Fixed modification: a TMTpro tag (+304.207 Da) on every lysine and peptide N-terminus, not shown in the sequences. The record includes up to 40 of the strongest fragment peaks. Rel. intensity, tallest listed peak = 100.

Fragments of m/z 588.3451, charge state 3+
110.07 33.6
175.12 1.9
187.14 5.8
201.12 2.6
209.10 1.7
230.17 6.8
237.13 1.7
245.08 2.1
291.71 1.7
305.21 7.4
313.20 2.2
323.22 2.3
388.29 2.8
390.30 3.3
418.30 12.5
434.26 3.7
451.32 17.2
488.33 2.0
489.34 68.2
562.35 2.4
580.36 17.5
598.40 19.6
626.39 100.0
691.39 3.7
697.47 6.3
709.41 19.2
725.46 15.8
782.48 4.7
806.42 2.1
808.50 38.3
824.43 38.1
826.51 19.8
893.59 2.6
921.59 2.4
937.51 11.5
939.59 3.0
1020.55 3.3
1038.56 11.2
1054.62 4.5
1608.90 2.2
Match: IAHVTLN(+0.98)EEK - 99%
Modified residues: deamidation on N7; Precursor mass error: +0.7 ppm; Matched intensity: 92%; Bonds covered: 9 of 9; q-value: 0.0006
Matched peaks: 451.32 [y1], 580.36 [y2], 709.41 [y3], 824.43 [y4], 937.51 [y5], 1038.56 [y6], 418.30 [b1], 489.34 [b2], 626.39 [b3], 725.46 [b4], 826.51 [b5], 939.59 [b6], 1054.62 [b7], 562.35 [y2-H2O], 691.39 [y3-H2O], 806.42 [y4-H2O], 1020.55 [y6-H2O], 808.50 [b5-H2O], 921.59 [b6-H2O], 390.30 [a1], 598.40 [a3], 697.47 [a4], 201.12 [VT internal], 209.10 [AH internal], 237.13 [HV internal], 245.08 [N(+0.98)E internal], 110.07 [H immonium], 305.21 [whole tag]

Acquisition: organism=Mus musculus. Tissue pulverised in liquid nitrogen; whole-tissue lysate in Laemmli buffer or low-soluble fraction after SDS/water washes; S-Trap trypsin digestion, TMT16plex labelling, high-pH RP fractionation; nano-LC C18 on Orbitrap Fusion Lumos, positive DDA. Sample details: strain: C57BL/6J; genotype: wild type; mixed in run: ages 6, 15, 24 and 30 months. Proteins were digested with trypsin. Mass spectrometer used: Orbitrap Fusion Lumos.